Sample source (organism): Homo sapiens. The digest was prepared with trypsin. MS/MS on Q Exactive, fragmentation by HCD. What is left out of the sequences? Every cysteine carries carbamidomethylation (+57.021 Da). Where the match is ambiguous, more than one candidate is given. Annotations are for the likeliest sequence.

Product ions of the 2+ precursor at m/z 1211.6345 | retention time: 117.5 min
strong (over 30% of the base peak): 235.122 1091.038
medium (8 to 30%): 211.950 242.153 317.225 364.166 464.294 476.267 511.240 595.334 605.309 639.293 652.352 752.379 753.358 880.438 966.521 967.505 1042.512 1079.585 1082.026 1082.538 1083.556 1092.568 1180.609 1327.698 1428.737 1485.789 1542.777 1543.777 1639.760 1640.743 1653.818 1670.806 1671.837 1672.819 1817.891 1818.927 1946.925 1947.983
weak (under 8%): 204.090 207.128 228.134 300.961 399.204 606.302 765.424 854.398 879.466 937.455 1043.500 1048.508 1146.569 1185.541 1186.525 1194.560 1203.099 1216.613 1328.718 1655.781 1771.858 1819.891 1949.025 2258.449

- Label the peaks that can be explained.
  317.225 is y3 +GIK; 464.294 is y4 +F; 595.334 is y5 +M; 652.352 is y6 +G; 765.424 is y7 +L; 879.466 is y8 +N; 966.521 is y9 +S; 1079.585 is y10 +I; 1327.698 is y12 +FT; 1428.737 is y13 +T; 1485.789 is y14 +G; 1542.777 is y15 +G; 1817.891 is y17 +FQ; 1042.512 is y19^2 +HE; 1091.038 is y20^2 +P; 242.153 is b2 +LQ; 476.267 is b4 +PH; 605.309 is b5 +E; 752.379 is b6 +F; 880.438 is b7 +Q; 937.455 is b8 +G; 1543.777 is b14; 1082.026 is b20^2; 1653.818 is y16-NH3; 1082.538 is y20-NH3^2; 1146.569 is y21-NH3^2; 1639.760 is b15-H2O; 1640.743 is b15-NH3; 1203.099 is precursor-NH3^2; 228.134 is internal-NL; 235.122 is internal-PH; 364.166 is internal-PHE; 639.293 is internal-PHEFQ

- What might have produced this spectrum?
  #1 LQPHEFQGGTFTISNLGMFGIK (confident)

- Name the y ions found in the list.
  y3, y4, y5, y6, y7, y8, y9, y10, y12, y13, y14, y15, y17, y19 and y20.

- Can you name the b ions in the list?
  b2, b4, b5, b6, b7, b8, b14 and b20.